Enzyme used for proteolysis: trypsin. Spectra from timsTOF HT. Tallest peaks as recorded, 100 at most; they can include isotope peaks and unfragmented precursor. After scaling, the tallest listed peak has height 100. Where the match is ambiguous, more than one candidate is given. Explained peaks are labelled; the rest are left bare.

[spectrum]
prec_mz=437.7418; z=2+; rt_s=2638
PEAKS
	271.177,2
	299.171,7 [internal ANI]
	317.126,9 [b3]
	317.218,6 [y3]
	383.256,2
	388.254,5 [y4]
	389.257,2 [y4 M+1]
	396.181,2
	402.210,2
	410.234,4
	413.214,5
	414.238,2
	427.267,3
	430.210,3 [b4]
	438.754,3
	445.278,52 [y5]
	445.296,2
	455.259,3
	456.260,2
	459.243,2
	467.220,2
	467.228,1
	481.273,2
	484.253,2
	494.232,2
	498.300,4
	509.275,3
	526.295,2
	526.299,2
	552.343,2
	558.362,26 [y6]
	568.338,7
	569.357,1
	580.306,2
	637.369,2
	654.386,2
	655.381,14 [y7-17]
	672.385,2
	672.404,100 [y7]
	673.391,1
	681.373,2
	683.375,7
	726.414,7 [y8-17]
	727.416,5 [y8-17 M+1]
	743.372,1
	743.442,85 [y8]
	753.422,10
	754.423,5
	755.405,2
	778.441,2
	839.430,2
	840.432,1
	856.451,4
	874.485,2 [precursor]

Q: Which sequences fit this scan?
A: MANIGAGLK (fairly confident, 90%)

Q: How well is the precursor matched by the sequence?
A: That is an error of -5.9 ppm, since the calculated m/z is 437.7444.

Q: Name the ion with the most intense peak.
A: Ion: y7. m/z: 672.404. Corresponds to the last 7 residues (NIGAGLK), charge 1+.

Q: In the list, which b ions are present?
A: b3 and b4.